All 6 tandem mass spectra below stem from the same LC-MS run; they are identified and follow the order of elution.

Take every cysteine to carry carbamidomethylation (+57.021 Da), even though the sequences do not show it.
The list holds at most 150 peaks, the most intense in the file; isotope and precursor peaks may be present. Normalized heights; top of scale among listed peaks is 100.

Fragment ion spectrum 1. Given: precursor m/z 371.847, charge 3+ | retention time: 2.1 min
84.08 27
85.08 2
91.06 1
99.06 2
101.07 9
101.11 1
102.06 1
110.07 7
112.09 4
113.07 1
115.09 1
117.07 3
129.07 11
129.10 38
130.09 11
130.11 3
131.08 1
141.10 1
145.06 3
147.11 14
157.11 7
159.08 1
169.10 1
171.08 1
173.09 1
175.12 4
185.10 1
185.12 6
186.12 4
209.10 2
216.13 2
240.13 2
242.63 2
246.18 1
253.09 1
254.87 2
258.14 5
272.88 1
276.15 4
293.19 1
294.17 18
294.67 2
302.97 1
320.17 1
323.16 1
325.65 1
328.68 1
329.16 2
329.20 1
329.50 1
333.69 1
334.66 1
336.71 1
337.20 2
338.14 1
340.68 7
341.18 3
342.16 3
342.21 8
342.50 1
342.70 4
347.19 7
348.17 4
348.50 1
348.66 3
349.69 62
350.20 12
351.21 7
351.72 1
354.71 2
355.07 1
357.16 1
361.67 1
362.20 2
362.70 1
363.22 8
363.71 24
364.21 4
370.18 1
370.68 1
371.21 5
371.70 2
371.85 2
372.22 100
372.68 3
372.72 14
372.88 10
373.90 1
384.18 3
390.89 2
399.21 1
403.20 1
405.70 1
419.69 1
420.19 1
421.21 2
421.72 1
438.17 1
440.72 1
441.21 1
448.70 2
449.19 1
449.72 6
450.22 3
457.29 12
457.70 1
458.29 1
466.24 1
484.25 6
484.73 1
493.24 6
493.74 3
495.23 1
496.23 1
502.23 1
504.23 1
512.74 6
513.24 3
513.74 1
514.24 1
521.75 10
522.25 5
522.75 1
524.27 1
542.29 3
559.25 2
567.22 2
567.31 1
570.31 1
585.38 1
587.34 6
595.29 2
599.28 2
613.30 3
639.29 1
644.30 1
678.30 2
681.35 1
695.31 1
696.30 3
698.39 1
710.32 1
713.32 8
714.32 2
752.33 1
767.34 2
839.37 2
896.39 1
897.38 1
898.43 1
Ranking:
  AGSGKNDHAEK	0.99
Interpreted peaks: 84.08 -> imm(K-NH3), 85.08 -> imm(K-NH3) M+1, 101.07 -> a2, 101.11 -> imm(K), 102.06 -> imm(E), 110.07 -> imm(H), 129.07 -> b2, 129.10 -> y1-H2O, 130.09 -> y1-NH3, 130.11 -> y1-H2O M+1, 147.11 -> y1, 242.63 -> y4^2, 258.14 -> y2-H2O, 276.15 -> y2, 329.16 -> y9^3, 329.50 -> y9^3 M+1, 338.14 -> int. HAE, 347.19 -> y3, 348.17 -> y6-H2O^2, 357.16 -> y6^2, 371.85 -> precursor^3, 384.18 -> b8^2, 419.69 -> b9^2, 421.21 -> y7^2, 421.72 -> y7^2 M+1, 438.17 -> int. NDHA, 440.72 -> y8-H2O^2, 441.21 -> y8-NH3^2, 449.72 -> y8^2, 450.22 -> y8^2 M+1, 466.24 -> y4-H2O, 484.25 -> y4, 484.73 -> y9-NH3^2, 493.24 -> y9^2, 493.74 -> y9^2 M+1, 512.74 -> y10-H2O^2, 513.24 -> y10-H2O^2 M+1, 513.74 -> y10-H2O^2 M+2, 514.24 -> y10-H2O^2 M+3, 521.75 -> y10^2, 522.25 -> y10^2 M+1, 522.75 -> y10^2 M+2, 599.28 -> y5, 695.31 -> y6-H2O, 696.30 -> y6-NH3, 713.32 -> y6, 714.32 -> y6 M+1, 767.34 -> b8, 898.43 -> y8

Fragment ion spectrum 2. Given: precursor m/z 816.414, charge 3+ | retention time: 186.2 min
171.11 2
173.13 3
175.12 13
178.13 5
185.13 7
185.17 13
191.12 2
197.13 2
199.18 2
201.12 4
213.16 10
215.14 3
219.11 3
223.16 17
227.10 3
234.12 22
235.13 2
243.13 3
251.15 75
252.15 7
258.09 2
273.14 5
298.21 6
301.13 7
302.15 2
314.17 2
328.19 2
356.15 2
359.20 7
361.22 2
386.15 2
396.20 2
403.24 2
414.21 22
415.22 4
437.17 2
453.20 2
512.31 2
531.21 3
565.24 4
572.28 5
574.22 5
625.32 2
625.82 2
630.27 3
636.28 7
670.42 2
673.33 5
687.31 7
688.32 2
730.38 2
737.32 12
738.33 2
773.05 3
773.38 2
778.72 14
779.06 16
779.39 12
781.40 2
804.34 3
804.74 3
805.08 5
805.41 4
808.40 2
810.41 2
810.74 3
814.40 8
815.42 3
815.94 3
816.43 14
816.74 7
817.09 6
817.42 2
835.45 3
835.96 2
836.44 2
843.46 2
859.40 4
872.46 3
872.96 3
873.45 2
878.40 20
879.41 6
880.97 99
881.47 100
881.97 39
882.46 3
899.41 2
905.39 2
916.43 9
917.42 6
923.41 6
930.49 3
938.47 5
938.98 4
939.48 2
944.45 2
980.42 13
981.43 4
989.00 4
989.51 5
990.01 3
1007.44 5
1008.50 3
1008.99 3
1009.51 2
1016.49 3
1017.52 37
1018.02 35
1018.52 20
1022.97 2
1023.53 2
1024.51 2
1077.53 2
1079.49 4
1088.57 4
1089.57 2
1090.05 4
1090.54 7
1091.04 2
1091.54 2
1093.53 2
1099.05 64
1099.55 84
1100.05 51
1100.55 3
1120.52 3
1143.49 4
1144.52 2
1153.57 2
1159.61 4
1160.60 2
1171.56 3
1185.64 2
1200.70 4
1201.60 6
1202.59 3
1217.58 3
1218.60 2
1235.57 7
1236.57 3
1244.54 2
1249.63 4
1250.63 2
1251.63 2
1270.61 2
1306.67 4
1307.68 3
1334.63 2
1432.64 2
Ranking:
  LHYGTDPCTGQPFRFPLVSVR	0.90
Interpreted peaks: 175.12 -> y1, 223.16 -> a2, 251.15 -> b2, 252.15 -> b2 M+1, 258.09 -> int. PC, 273.14 -> int. HY-CO, 301.13 -> int. HY, 361.22 -> y3, 396.20 -> b3-H2O, 414.21 -> b3, 415.22 -> b3 M+1, 437.17 -> int. YGTD, 572.28 -> b5, 670.42 -> y6, 687.31 -> b6, 688.32 -> b6 M+1, 778.72 -> y20^3, 779.06 -> y20^3 M+1, 779.39 -> y20^3 M+2, 810.41 -> precursor-H2O^3, 810.74 -> precursor-H2O^3 M+1, 872.46 -> y15-NH3^2, 872.96 -> y15-NH3^2 M+1, 873.45 -> y15-NH3^2 M+2, 880.97 -> y15^2, 881.47 -> y15^2 M+1, 881.97 -> y15^2 M+2, 938.47 -> y16^2, 938.98 -> y16^2 M+1, 939.48 -> y16^2 M+2, 989.00 -> y17^2, 989.51 -> y17^2 M+1, 990.01 -> y17^2 M+2, 1017.52 -> y18^2, 1018.02 -> y18^2 M+1, 1018.52 -> y18^2 M+2, 1090.05 -> y19-H2O^2, 1090.54 -> y19-NH3^2, 1091.04 -> y19-NH3^2 M+1, 1091.54 -> y19-NH3^2 M+2, 1099.05 -> y19^2, 1099.55 -> y19^2 M+1, 1100.05 -> y19^2 M+2, 1100.55 -> y19^2 M+3
Likely interfering peptide: LVSSPCCIVTSTYGWTANM(+15.99)ER, 3+, precursor 816.70. Ions: 213.16 -> b2, 565.24 -> y4, 636.28 -> y5, 737.32 -> y6, 804.34 -> b7, 917.42 -> b8, 923.41 -> y7, 980.42 -> y8, 1016.49 -> b9, 1143.49 -> y9, 1244.54 -> y10

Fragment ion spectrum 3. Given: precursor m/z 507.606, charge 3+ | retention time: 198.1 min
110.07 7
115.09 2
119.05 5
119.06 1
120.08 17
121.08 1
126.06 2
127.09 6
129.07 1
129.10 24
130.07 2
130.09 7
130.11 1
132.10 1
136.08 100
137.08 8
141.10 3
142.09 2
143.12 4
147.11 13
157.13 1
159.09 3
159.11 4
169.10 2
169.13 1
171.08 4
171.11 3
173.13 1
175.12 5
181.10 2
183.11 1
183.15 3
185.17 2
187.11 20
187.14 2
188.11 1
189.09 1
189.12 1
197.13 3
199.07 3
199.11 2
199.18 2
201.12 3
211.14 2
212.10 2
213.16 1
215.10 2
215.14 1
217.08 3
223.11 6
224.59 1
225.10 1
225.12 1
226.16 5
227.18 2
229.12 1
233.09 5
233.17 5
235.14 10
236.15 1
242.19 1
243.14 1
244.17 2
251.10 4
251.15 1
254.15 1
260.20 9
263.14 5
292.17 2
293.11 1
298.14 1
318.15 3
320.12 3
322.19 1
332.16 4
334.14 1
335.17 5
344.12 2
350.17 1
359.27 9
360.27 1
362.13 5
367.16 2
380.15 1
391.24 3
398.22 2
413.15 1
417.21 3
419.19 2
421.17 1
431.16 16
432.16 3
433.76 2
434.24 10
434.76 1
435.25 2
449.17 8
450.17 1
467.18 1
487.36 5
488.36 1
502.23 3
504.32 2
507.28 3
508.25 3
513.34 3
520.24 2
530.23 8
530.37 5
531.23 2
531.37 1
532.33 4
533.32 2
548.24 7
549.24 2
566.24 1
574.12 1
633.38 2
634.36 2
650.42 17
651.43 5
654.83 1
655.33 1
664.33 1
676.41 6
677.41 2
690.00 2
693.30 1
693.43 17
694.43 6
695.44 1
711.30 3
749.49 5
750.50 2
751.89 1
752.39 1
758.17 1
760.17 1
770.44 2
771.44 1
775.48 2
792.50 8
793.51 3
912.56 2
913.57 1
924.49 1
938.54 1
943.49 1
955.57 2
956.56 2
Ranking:
  ESYSVYVYK(+43.01)VLK	0.99
Interpreted peaks: 129.10 -> y1-H2O, 130.09 -> y1-NH3, 130.11 -> y1-H2O M+1, 136.08 -> imm(Y), 137.08 -> imm(Y) M+1, 147.11 -> y1, 159.11 -> int. SV-CO, 169.10 -> int. SV-H2O, 185.17 -> int. VL-CO, 187.11 -> int. SV, 188.11 -> int. SV M+1, 189.09 -> a2, 199.07 -> b2-H2O, 213.16 -> int. VL, 217.08 -> b2, 223.11 -> int. SY-CO, 233.09 -> int. SY-H2O, 235.14 -> int. VY-CO, 236.15 -> int. VY-CO M+1, 242.19 -> y2-H2O, 251.10 -> int. SY, 260.20 -> y2, 263.14 -> int. VY, 335.17 -> int. YK(+43.01), 359.27 -> y3, 360.27 -> y3 M+1, 362.13 -> b3-H2O, 380.15 -> b3, 434.24 -> int. VYK(+43.01), 435.25 -> int. VYK(+43.01) M+1, 449.17 -> b4-H2O, 450.17 -> b4-H2O M+1, 467.18 -> b4, 513.34 -> y4-NH3, 530.37 -> y4, 531.37 -> y4 M+1, 548.24 -> b5-H2O, 549.24 -> b5-H2O M+1, 566.24 -> b5, 676.41 -> y5-NH3, 677.41 -> y5-NH3 M+1, 693.43 -> y5, 694.43 -> y5 M+1, 695.44 -> y5 M+2, 711.30 -> b6-H2O, 775.48 -> y6-NH3, 792.50 -> y6, 938.54 -> y7-NH3

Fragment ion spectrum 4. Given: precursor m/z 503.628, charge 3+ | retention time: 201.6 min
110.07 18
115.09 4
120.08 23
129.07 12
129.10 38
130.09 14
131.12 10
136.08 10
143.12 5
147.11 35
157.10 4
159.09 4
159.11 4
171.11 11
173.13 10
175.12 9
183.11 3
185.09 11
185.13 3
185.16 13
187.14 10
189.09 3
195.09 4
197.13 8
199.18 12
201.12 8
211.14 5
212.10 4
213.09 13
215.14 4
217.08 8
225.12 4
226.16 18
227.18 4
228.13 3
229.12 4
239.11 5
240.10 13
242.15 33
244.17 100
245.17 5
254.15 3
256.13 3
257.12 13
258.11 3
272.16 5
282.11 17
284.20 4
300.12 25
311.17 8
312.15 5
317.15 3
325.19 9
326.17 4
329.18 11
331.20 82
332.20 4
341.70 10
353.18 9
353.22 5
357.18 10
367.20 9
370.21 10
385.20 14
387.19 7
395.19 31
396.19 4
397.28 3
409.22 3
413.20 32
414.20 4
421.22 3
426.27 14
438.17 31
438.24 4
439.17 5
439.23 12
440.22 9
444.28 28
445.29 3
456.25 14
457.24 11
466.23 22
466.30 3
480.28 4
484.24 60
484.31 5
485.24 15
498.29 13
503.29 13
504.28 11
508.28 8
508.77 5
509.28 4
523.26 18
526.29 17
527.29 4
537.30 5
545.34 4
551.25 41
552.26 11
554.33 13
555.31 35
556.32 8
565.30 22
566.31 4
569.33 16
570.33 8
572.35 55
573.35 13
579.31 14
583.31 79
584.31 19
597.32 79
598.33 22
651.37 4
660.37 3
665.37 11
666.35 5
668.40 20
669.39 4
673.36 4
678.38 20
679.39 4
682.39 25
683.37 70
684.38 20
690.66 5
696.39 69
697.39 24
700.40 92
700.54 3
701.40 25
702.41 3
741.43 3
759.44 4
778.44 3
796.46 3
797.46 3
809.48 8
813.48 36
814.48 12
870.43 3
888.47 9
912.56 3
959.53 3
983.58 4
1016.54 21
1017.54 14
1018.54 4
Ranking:
  IPDSIAVIQQLSPK	0.99
Interpreted peaks: 129.10 -> y1-H2O, 130.09 -> y1-NH3, 143.12 -> int. AV-CO, 147.11 -> y1, 157.10 -> y3-H2O^2, 171.11 -> int. AV, 173.13 -> int. SI-CO, 183.11 -> int. SI-H2O, 185.09 -> int. SP, 185.13 -> int. IA, 201.12 -> int. SI, 211.14 -> b2, 213.09 -> int. PD, 226.16 -> y2-H2O, 242.15 -> int. IQ, 244.17 -> y2, 245.17 -> y2 M+1, 254.15 -> int. SIA-H2O, 257.12 -> int. QQ, 272.16 -> int. SIA, 282.11 -> int. PDS-H2O, 284.20 -> int. IAV, 300.12 -> int. PDS, 311.17 -> int. QLS-H2O, 326.17 -> b3, 329.18 -> int. QLS, 331.20 -> y3, 332.20 -> y3 M+1, 341.70 -> y6-H2O^2, 370.21 -> int. IQQ, 387.19 -> int. DSIA, 395.19 -> b4-H2O, 396.19 -> b4-H2O M+1, 397.28 -> int. IAVI, 413.20 -> b4, 414.20 -> b4 M+1, 426.27 -> y4-H2O, 444.28 -> y4, 457.24 -> int. QQLS, 484.24 -> int. PDSIA, 485.24 -> int. PDSIA M+1, 498.29 -> a5, 508.28 -> b5-H2O, 526.29 -> b5, 527.29 -> b5 M+1, 554.33 -> y5-H2O, 555.31 -> y5-NH3, 556.32 -> y5-NH3 M+1, 569.33 -> a6, 570.33 -> a6 M+1, 572.35 -> y5, 573.35 -> y5 M+1, 579.31 -> b6-H2O, 583.31 -> int. PDSIAV, 584.31 -> int. PDSIAV M+1, 597.32 -> b6, 598.33 -> b6 M+1, 668.40 -> a7, 678.38 -> b7-H2O, 679.39 -> b7-H2O M+1, 682.39 -> y6-H2O, 683.37 -> y6-NH3, 684.38 -> y6-NH3 M+1, 696.39 -> b7, 697.39 -> b7 M+1, 700.40 -> y6, 701.40 -> y6 M+1, 702.41 -> y6 M+2, 796.46 -> y7-NH3, 797.46 -> y7-NH3 M+1, 809.48 -> b8, 813.48 -> y7, 814.48 -> y7 M+1, 983.58 -> y9

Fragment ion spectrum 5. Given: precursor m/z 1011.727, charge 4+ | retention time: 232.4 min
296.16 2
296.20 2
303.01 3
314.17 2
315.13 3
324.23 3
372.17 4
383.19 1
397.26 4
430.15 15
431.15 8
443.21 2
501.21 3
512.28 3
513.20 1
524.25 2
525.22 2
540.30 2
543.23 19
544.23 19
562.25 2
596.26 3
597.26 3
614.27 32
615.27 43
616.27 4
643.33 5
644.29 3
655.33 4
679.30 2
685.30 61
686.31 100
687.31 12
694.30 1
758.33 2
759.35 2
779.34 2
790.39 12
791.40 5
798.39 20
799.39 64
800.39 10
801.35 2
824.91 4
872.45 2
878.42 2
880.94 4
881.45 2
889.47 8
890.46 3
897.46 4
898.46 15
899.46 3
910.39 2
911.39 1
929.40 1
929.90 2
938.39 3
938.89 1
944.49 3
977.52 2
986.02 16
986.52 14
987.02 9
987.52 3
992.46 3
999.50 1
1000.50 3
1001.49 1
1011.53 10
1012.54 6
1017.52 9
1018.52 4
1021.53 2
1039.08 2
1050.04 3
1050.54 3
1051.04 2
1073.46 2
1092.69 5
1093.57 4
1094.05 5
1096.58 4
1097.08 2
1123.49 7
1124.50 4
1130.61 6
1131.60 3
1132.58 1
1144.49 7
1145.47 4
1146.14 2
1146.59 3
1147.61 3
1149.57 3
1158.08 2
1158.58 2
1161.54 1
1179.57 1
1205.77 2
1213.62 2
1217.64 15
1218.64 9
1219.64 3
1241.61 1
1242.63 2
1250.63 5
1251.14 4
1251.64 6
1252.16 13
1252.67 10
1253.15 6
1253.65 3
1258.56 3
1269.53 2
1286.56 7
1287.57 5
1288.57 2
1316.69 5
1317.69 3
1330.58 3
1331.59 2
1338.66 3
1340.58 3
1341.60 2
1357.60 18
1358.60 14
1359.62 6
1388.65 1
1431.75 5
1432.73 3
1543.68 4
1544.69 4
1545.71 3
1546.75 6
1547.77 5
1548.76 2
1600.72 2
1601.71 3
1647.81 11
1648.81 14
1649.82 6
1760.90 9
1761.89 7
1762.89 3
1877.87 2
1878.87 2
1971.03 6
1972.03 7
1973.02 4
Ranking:
  VNPSQTHNNMYAWGQ(+0.98)ESGAPILTDDVSLQVFMDHLK	0.85
  VNPSQTHNNMYAWGQESGAPILTDDVSLQVFMDHLK as its M+1 isotope	0.10
Deamidation and a 13C precursor both add about 1 Da.
Interpreted peaks under the best match: 324.23 -> int. PIL, 397.26 -> y3, 512.28 -> y4, 540.30 -> int. PILTD, 562.25 -> b10^2, 643.33 -> y5, 655.33 -> int. PILTDD, 679.30 -> b12^2, 790.39 -> y6, 791.40 -> y6 M+1, 872.45 -> y7-NH3, 878.42 -> b8, 880.94 -> y15^2, 881.45 -> y15^2 M+1, 889.47 -> y7, 929.90 -> b16^2, 977.52 -> y17-NH3^2, 986.02 -> y17^2, 986.52 -> y17^2 M+1, 987.02 -> y17^2 M+2, 987.52 -> y17^2 M+3, 992.46 -> b9, 999.50 -> y8-H2O, 1000.50 -> y8-NH3, 1017.52 -> y8, 1018.52 -> y8 M+1, 1021.53 -> y18^2, 1050.04 -> y19^2, 1050.54 -> y19^2 M+1, 1051.04 -> y19^2 M+2, 1093.57 -> y20^2, 1123.49 -> b10, 1124.50 -> b10 M+1, 1130.61 -> y9, 1149.57 -> y21-NH3^2, 1158.08 -> y21^2, 1158.58 -> y21^2 M+1, 1213.62 -> y22-H2O^2, 1217.64 -> y10, 1218.64 -> y10 M+1, 1219.64 -> y10 M+2, 1258.56 -> a11, 1269.53 -> b11-NH3, 1286.56 -> b11, 1287.57 -> b11 M+1, 1288.57 -> b11 M+2, 1316.69 -> y11, 1317.69 -> y11 M+1, 1340.58 -> b12-NH3, 1341.60 -> b12-NH3 M+1, 1357.60 -> b12, 1358.60 -> b12 M+1, 1431.75 -> y12, 1543.68 -> b13, 1544.69 -> b13 M+1, 1546.75 -> y13, 1600.72 -> b14, 1647.81 -> y14, 1648.81 -> y14 M+1, 1649.82 -> y14 M+2, 1760.90 -> y15, 1971.03 -> y17, 1972.03 -> y17 M+1, 1973.02 -> y17 M+2

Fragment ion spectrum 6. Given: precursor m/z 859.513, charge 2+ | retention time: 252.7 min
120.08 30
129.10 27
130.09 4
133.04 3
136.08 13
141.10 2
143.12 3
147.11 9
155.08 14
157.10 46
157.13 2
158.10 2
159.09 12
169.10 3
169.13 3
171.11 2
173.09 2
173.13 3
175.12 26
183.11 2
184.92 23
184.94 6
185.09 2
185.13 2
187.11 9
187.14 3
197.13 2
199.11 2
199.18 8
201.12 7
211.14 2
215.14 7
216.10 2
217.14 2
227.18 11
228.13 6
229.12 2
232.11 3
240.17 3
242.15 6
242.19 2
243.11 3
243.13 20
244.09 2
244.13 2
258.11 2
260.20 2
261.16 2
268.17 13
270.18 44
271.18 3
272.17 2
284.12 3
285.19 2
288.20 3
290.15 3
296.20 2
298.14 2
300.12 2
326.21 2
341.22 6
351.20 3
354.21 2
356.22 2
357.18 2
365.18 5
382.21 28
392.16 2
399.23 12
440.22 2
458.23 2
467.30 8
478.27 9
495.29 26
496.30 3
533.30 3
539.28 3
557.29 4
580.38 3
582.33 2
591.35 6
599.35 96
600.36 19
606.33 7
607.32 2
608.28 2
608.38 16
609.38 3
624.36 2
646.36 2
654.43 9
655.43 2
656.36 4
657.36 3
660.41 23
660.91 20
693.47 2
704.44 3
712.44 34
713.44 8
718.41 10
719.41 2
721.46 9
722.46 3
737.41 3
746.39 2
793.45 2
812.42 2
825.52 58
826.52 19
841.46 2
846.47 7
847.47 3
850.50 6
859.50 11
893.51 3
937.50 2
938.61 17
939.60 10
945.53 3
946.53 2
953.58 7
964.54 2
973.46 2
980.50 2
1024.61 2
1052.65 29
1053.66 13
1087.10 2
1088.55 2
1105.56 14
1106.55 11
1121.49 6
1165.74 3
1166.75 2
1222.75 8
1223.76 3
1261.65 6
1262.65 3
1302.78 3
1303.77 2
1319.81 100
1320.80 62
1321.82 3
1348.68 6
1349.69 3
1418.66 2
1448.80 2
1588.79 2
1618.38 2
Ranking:
  (+43.01)-ILEPGLNILIPVLDR	0.99
Interpreted peaks: 129.10 -> a1, 143.12 -> int. GL-CO, 155.08 -> int. PG, 157.10 -> b1, 158.10 -> b1 M+1, 169.13 -> int. PV-CO, 171.11 -> int. GL, 175.12 -> y1, 197.13 -> int. PV, 199.18 -> int. IL-CO, 201.12 -> int. LD-CO, 211.14 -> int. IP, 215.14 -> int. LE-CO, 227.18 -> int. IL, 228.13 -> int. LN, 229.12 -> int. LD, 242.19 -> a2, 243.13 -> int. LE, 244.13 -> int. LE M+1, 268.17 -> int. PGL, 270.18 -> b2, 271.18 -> b2 M+1, 284.12 -> int. EPG, 290.15 -> y2, 341.22 -> int. LNI, 382.21 -> int. PGLN, 399.23 -> b3, 478.27 -> b4-H2O, 495.29 -> int. PGLNI, 496.30 -> int. PGLNI M+1, 582.33 -> y5-NH3, 599.35 -> y5, 600.36 -> y5 M+1, 608.38 -> int. PGLNIL, 609.38 -> int. PGLNIL M+1, 660.41 -> y12^2, 660.91 -> y12^2 M+1, 712.44 -> y6, 713.44 -> y6 M+1, 825.52 -> y7, 826.52 -> y7 M+1, 850.50 -> precursor-H2O^2, 893.51 -> b8, 938.61 -> y8, 939.60 -> y8 M+1, 1052.65 -> y9, 1165.74 -> y10, 1166.75 -> y10 M+1, 1222.75 -> y11, 1302.78 -> y12-NH3, 1319.81 -> y12, 1320.80 -> y12 M+1, 1321.82 -> y12 M+2

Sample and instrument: The biological material was derived from Homo sapiens. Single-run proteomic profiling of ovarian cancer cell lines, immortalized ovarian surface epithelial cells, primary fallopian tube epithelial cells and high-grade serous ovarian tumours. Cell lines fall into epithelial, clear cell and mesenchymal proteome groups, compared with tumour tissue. The peptides result from digestion with trypsin. Fragmentation technique: HCD.